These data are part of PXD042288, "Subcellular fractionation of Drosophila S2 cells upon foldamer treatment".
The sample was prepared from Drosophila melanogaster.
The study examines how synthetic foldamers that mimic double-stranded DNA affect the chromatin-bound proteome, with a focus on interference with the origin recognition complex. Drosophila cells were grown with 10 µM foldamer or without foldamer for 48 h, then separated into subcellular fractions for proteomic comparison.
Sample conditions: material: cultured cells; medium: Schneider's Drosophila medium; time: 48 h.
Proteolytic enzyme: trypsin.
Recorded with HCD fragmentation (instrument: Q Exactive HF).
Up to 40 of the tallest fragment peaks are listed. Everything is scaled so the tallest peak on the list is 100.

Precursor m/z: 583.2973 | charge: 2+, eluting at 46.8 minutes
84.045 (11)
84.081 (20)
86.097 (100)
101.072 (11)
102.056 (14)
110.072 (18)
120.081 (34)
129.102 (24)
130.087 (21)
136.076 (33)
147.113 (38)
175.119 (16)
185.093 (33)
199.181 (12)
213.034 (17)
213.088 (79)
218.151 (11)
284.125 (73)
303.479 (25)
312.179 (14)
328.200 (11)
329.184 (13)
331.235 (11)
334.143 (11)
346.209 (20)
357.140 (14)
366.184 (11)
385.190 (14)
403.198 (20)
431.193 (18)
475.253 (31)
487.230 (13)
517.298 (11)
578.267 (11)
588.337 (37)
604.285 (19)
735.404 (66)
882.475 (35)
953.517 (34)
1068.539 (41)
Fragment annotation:
| m/z | ion |
|---|---|
| 86.10 | imm. L/I |
| 213.09 | b2 |
| 284.13 | b3 |
| 735.40 | y6 |
| 1068.54 | y9 |
| 147.11 | y1 |
| 588.34 | y5 |
| 882.48 | y7 |
| 120.08 | imm. F |
| 953.52 | y8 |
| 185.09 | a2 |
| 475.25 | y4 |
| 129.10 | y1-H2O |
| 130.09 | y1-NH3 |
| 403.20 | a4 |
| 84.08 | imm. K-NH3 |
| 346.21 | y3 |
| 431.19 | b4 |
| 102.06 | imm. E |
| 329.18 | y3-NH3 |
| 328.20 | y3-H2O |
| 578.27 | b5 |
| 101.07 | imm. Q |
| 218.15 | y2 |
| 84.05 | imm. E-H2O |
| 334.14 | int(DAF) |
| 366.18 | int(AFF) |
Rank 1: PDAFFIEQAK (0.99)
PTMs: none | Chemical formula: C55H80N12O16 | Matched intensity: 79% | Bonds covered: 9 of 9 | Observed mass: 1164.580 Da | Peptide ends: one end was not made by the enzyme | Stretches of unproven order: none